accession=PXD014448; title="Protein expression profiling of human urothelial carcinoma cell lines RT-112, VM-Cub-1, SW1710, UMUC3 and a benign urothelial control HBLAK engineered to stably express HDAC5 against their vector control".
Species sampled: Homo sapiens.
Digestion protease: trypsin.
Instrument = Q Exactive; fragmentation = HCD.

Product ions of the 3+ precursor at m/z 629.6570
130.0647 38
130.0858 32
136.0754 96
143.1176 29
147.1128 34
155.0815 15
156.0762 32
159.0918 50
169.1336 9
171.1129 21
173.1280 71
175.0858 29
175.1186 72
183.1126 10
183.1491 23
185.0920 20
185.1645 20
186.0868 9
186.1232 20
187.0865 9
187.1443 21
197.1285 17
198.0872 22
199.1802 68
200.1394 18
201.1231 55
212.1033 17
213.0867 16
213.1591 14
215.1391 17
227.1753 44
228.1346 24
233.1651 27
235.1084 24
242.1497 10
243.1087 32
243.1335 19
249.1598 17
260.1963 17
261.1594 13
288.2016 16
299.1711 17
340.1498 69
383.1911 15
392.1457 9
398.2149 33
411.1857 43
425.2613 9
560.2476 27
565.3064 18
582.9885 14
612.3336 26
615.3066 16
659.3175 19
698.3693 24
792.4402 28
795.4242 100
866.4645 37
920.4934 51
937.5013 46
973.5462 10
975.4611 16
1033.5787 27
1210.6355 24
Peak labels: 175.12 -> y1+, 425.26 -> y3+, 698.37 -> y5+, 795.42 -> y6+, 398.21 -> y6++, 866.46 -> y7+, 937.50 -> y8+, 1210.64 -> y11+, 243.11 -> b2+, 560.25 -> b5-H2O+, 659.32 -> b6-H2O+, 242.15 -> VAA internal, 159.09 -> W immonium
Call: [Carbamidomethyl]-ANSFTVSSVAAPSWLHR - 65%; else none of these - 35%